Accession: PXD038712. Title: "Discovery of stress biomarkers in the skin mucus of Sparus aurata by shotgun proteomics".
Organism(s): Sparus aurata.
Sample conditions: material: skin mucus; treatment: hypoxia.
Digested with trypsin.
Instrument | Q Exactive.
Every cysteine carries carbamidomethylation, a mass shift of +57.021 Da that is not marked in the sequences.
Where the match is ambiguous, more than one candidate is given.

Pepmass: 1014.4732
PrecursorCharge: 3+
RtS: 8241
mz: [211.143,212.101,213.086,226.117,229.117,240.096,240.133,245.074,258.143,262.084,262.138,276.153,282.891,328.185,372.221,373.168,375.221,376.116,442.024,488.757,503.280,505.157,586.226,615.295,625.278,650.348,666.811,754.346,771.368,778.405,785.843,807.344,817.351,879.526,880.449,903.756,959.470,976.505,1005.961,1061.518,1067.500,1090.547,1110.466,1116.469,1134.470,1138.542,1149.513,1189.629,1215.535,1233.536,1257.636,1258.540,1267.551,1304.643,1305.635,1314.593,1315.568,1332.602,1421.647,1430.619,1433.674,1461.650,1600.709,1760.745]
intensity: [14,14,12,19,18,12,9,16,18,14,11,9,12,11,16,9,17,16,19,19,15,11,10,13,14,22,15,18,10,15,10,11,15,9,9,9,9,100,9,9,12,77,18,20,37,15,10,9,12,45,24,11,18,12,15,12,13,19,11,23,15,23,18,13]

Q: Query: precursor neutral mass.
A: (m/z − 1.00728) × 3 = 3040.398 Da.

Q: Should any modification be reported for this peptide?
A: Yes. The peptide carries the following: oxidation on M15.

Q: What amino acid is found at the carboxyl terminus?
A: Lysine, symbol K.

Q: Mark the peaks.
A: 276.15 [y2+ +EK] | 375.22 [y3+ +V] | 503.28 [y4+ +Q] | 650.35 [y5+ +F] | 778.41 [y6+ +Q] | 976.51 [y8+ +PT] | 488.76 [y8++] | 1090.55 [y9+ +N] | 1304.64 [y11+ +DV] | 1433.67 [y12+ +E] | 258.14 [b3+ +TGV] | 373.17 [b4+ +D] | 615.30 [b6+ +EL] | 817.35 [b8+ +SD] | 1134.47 [b11+ +STE] | 1233.54 [b12+ +V] | 1332.60 [b13+ +V] | 1461.65 [b14+ +E] | 959.47 [y8-NH3+] | 240.13 [b3-H2O+] | 1116.47 [b11-H2O+] | 1215.54 [b12-H2O+] | 1314.59 [b13-H2O+] | 212.10 [int. NP] | 229.12 [int. EV] | 245.07 [int. DE] | 328.19 [int. EVV]

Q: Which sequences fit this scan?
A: TGVDELSDSTEVVEM(+15.99)EDVNPTQFQVEK (0.90)

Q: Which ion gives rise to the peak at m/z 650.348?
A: It is y5+ at m/z 650.348: the last 5 residues (FQVEK), charge 1+.

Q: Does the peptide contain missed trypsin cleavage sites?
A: No, none.

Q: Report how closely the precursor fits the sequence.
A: Against the calculated m/z of 1014.4642, the error is +8.9 ppm.